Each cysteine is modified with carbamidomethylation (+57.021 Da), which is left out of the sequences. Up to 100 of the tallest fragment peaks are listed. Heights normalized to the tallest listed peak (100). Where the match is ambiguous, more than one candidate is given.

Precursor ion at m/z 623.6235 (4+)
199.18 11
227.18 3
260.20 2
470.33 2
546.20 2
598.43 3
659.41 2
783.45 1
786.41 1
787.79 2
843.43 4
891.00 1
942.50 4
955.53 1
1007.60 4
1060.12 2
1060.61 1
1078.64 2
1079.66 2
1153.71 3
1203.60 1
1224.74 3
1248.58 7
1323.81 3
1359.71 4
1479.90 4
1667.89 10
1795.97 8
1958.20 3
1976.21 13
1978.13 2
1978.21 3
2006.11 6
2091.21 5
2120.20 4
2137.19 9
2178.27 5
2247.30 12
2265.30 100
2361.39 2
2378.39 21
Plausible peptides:
1. IISSDARGVIGVVAGGGRIDKPLLK (almost certain, 99%)
Modified residues: none
Calculated monoisotopic mass: 2490.4646 Da
Error: +0.1 ppm
Matched intensity: 69%
Bonds covered: 11 of 24
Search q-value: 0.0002
Source protein: Large ribosomal subunit protein uL2 (RPL2, A0A1D8PF08)
Residues: 157-181
Organism: Candida albicans
Fragment matches: y_2 = 260.20 | y_4 = 470.33 | y_5 = 598.43 | y_11 = 1153.71 | y_12 = 1224.74 | y_13 = 1323.81 | y_15 = 1479.90 | y_20 = 1976.21 | y_20^3 = 659.41 | y_22 = 2178.27 | y_23 = 2265.30 | y_24 = 2378.39 | b_2 = 227.18 | y_10-NH3 = 1079.66 | y_20-H2O = 1958.20 | y_23-H2O = 2247.30 | a_2 = 199.18

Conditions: This one is from Candida albicans. The sample: strain: T0; genotype: wild type; material: cells; medium: YPD; time: exponential phase (OD 1.0-1.5). Peptides were generated by digestion with trypsin. The instrument in this experiment was Q Exactive.